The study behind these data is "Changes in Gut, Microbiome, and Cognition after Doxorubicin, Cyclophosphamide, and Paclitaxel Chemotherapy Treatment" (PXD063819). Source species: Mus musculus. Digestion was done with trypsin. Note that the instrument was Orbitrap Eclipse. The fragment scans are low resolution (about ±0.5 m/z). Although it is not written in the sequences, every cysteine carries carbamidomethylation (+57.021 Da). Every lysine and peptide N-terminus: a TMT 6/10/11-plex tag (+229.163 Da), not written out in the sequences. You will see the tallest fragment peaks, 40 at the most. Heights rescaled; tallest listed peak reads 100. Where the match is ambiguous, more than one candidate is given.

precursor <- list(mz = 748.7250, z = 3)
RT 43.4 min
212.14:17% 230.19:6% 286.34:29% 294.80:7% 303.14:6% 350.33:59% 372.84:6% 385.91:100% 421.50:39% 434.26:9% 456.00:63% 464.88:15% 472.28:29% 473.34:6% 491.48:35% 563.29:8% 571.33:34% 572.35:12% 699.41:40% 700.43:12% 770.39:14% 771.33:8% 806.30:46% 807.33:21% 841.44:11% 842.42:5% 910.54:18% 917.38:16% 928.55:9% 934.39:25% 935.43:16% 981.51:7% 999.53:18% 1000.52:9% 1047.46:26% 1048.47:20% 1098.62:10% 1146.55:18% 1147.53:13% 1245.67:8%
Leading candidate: NGAVQAASAVVLQGGEEMQR 99%
Molecular formula: C90[13C]4H159N28[15N]O32S; Calculated mass: 2243.1531 Da; Share of listed intensity explained: 84%; Bond coverage: 14 of 19; Protein: Xaa-Pro dipeptidase (Pepd, Q11136); Neutral mass: 2243.153 Da; Order not shown by the fragments: N1-A3, G14-E16, Q19-R20
Annotation:
b4(2+)	286.34
y2	303.14
b5(2+)	350.33
b6(2+)	385.91
b7(2+)	421.50
y3	434.26
b8(2+)	464.88
b3	472.28
b3 isotope	473.34
y4	563.29
b4	571.33
b4 isotope	572.35
b5	699.41
b5 isotope	700.43
b6	770.39
b6 isotope	771.33
y7	806.30
y7 isotope	807.33
b7	841.44
b7 isotope	842.42
b8-H2O	910.54
y8-NH3	917.38
b8	928.55
y8	934.39
y8 isotope	935.43
b9-H2O	981.51
b9	999.53
b9 isotope	1000.52
y9	1047.46
y9 isotope	1048.47
b10	1098.62
y10	1146.55
y10 isotope	1147.53
y11	1245.67